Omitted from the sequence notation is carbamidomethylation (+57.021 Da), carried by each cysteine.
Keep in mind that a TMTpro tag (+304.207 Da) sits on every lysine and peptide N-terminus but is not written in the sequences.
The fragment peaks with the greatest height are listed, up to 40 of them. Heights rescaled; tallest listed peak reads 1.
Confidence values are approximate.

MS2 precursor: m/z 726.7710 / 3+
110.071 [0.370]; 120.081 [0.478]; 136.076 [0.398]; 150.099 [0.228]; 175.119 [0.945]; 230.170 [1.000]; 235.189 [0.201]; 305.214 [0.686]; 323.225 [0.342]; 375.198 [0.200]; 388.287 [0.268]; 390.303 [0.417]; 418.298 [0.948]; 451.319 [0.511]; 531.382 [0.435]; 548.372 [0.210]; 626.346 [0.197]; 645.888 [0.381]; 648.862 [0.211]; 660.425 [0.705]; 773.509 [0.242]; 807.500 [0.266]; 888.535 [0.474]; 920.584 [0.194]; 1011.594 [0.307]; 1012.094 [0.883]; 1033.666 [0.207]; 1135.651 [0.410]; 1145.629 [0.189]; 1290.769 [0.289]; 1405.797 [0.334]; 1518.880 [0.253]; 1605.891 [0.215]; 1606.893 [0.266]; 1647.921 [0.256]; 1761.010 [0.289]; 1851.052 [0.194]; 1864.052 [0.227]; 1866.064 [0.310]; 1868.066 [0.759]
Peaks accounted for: 175.119 is y1 +R; 375.198 is y3 +AE; 807.500 is y4 +K; 920.584 is y5 +I; 1033.666 is y6 +L; 1290.769 is y8 +QE; 645.888 is y8(2+); 1405.797 is y9 +D; 1518.880 is y10 +L; 1647.921 is y11 +E; 1761.010 is y12 +L; 418.298 is b1 +I; 531.382 is b2 +L; 660.425 is b3 +E; 773.509 is b4 +L; 888.535 is b5 +D; 1145.629 is b7 +QE; 390.303 is a1; 305.214 is intact tag
What it could be:
1. ILELDQELIKAER - confident, 99%
Modifications: only the fixed ones | Chemical formula: C85[13C]14H170N20[15N]4O29 | Error: -0.2 ppm | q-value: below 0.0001 | Order not shown by the fragments: Q6-E7, A11-E12

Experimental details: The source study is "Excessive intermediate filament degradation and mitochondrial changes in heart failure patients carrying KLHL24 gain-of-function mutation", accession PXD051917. The biological material was derived from Homo sapiens. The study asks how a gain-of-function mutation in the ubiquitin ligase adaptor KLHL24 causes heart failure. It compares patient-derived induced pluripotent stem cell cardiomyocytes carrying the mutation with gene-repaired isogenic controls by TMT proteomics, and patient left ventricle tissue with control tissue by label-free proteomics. Proteins were subjected to digestion with trypsin. Fragmentation: HCD; instrument: Orbitrap Exploris 480.